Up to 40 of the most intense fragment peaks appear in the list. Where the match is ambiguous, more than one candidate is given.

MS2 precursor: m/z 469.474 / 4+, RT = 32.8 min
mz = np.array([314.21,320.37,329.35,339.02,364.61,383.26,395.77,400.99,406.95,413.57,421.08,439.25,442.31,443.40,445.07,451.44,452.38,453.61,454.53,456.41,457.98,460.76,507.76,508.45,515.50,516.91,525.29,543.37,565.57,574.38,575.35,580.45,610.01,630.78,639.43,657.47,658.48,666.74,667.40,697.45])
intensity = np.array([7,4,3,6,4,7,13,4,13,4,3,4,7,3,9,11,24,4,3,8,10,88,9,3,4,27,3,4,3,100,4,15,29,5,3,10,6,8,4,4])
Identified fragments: 314.21 y2 +ER[Label:13C(6)15N(4)] | 395.77 y6(2+) | 452.38 y7(2+) +L | 516.91 y8(2+) +E | 574.38 y9(2+) +D | 610.01 y10(2+) +A | 406.95 y10(3+) | 666.74 y11(2+) +N | 445.07 y11(3+) | 580.45 y15(3+) | 442.31 b4 | 657.47 b6 +TN | 507.76 y8-18(2+)
Top candidate: K[Label:13C(6)15N(2)]TGFTNADELSHHDER[Label:13C(6)15N(4)], 99%
Mods: a heavy SILAC label on K1 and a heavy SILAC label on R16
Elemental formula: C65[13C]12H117N19[15N]6O29
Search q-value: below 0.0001
Protein: Amidohydrolase family protein (NWMN_2479, A0A0H3KJ04)
Residues: 42-57
Precursor neutral mass: 1873.867 Da
Order not shown by the fragments: T2-F4, S11-D14, E15-R16

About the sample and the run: Sample source (organism): Staphylococcus aureus subsp. aureus str. Newman. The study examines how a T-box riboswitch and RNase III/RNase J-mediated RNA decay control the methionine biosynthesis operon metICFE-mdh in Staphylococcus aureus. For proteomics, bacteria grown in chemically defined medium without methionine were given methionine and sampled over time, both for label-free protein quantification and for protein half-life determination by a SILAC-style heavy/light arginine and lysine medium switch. Digested with trypsin. Fragmentation type: CID. Fragments were measured at unit resolution, so match them within 0.5 m/z.